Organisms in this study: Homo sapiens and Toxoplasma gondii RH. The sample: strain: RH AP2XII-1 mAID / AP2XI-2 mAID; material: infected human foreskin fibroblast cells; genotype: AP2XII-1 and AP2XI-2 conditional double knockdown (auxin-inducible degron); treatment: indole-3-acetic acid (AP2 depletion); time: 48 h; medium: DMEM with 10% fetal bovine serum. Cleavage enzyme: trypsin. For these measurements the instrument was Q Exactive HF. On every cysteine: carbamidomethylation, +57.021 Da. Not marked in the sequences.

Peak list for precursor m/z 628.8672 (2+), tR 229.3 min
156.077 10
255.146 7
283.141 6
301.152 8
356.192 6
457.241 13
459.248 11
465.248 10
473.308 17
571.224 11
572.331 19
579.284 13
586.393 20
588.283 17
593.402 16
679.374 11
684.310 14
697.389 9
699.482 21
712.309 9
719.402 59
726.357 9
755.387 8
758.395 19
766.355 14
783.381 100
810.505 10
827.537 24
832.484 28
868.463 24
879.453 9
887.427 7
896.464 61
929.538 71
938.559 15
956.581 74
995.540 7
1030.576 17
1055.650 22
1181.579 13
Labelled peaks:
mz,ion
473.31,y4
586.39,y5
699.48,y6
827.54,y7
956.58,y8
1055.65,y9
301.15,b3
810.51,y7-NH3
283.14,b3-H2O
Potential peptides: {"NSVEQLLNVLK": "very high"}
Molecular formula: C55H97N15O18
Mass error: +5.0 ppm
Intensity explained: 24%
Bond coverage: 6 of 10
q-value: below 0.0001
Measured neutral mass: 1255.720 Da
Stretches of unproven order: N1-S2, N8-K11